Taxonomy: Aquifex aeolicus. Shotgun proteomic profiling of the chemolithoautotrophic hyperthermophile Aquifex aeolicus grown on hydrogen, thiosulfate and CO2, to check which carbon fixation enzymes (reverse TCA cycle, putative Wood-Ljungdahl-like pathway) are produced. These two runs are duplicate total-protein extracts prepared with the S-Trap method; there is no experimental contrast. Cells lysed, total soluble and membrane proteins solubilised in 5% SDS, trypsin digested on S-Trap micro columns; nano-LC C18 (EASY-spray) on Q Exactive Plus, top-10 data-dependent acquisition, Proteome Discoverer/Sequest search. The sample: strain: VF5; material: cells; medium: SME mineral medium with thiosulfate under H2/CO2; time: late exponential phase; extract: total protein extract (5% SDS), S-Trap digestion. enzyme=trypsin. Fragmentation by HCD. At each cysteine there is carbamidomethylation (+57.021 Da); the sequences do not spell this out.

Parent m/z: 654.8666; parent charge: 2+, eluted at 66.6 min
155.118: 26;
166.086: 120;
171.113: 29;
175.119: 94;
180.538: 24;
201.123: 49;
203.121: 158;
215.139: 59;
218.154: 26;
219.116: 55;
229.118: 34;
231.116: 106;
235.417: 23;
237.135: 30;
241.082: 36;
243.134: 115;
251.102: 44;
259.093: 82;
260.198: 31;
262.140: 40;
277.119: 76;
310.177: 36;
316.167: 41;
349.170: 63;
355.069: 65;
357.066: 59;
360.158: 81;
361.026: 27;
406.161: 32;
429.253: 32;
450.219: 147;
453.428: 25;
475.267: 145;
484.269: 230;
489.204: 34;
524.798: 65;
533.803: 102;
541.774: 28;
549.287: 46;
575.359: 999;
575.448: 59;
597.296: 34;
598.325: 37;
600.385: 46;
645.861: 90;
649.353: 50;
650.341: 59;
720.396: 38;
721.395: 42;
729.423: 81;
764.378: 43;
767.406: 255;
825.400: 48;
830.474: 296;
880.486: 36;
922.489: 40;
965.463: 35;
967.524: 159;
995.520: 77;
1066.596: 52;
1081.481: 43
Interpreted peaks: 175.12 [y1 +R] | 600.39 [y5] | 729.42 [y6 +E] | 830.47 [y7 +T] | 967.52 [y8 +H] | 484.27 [y8^2] | 1066.60 [y9 +V] | 533.80 [y9^2] | 598.33 [y10^2 +E] | 243.13 [b2 +LE] | 475.27 [y8-H2O^2] | 524.80 [y9-H2O^2] | 215.14 [a2] | 645.86 [precursor-H2O^2]
ID: LEVHTENVVLR (high, 99%)
Mods: none
Monoisotopic mass: 1307.7197 Da
Error: -0.8 ppm
Intensity explained: 31%
Bond coverage: 7 of 10
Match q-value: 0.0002
Taxon: Aquifex aeolicus
Residues whose order the peaks leave open: N7-L10
Probably co-isolated: GIVRPEDIDSNNTVTSDK, charge 3, m/z 653.99; its peaks: 171.11 [b2] | 262.14 [y2] | 349.17 [y3] | 450.22 [y4] | 549.29 [y5] | 764.38 [y7] | 767.41 [b7] | 880.49 [b8] | 995.52 [b9]